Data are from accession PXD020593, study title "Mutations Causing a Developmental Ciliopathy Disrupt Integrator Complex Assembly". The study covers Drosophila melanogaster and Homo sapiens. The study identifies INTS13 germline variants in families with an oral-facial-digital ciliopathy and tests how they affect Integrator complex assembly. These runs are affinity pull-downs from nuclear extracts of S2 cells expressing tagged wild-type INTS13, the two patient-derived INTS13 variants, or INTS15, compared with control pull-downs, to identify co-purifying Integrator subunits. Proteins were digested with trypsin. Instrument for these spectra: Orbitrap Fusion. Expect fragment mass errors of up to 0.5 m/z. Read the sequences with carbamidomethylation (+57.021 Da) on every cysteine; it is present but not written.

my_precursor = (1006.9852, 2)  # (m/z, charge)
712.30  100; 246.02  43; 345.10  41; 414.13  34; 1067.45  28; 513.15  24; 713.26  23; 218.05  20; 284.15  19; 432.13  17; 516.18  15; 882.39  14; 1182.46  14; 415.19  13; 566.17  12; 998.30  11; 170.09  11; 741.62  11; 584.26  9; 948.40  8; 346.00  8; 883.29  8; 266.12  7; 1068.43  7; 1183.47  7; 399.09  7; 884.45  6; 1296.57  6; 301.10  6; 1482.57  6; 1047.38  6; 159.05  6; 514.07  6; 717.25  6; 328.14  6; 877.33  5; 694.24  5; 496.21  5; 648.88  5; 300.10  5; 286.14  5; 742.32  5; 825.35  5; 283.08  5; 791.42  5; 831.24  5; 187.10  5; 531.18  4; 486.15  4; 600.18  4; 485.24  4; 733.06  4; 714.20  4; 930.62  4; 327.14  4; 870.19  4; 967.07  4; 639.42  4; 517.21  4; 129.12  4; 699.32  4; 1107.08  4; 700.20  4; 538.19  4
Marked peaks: y1-H2O = 129.12 | W immonium = 159.05 | a2 = 218.05 | b2 = 246.02 | y2-H2O = 266.12 | y2 = 284.15 | b3-H2O = 327.14 | b3-NH3 = 328.14 | b3 = 345.10 | b4-H2O = 414.13 | y3 = 415.19 | b4 = 432.13 | b5-H2O = 513.15 | y4 = 516.18 | y4 isotope = 517.21 | b5 = 531.18 | y12²⁺ = 648.88 | y6-H2O = 694.24 | b6-H2O = 699.32 | y6 = 712.30 | y6 isotope = 713.26 | b6 = 717.25 | y13²⁺ = 741.62 | y14²⁺ = 791.42 | y7 = 825.35 | b7 = 831.24 | y8 = 882.39 | y8 isotope = 883.29 | y10 = 1067.45 | y10 isotope = 1068.43 | y11 = 1182.46 | y11 isotope = 1183.47 | y12 = 1296.57 | y13 = 1482.57
Putative peptide: NMVSVWNN(deam)GQGIPVTMHK
Certainty: fairly high
Modified residues: deamidation on N8
Chemical formula: C87H137N25O26S2
Precursor mass error: -2.5 ppm
Explained intensity: 75%
Cleavages seen: 13 of 17
Source protein: DNA topoisomerase 2 (Top2, P15348)
Location: 95-112
Precursor neutral mass: 2011.956 Da
Order taken from the database: N1-M2, G9-Q10, P13-V14, H17-K18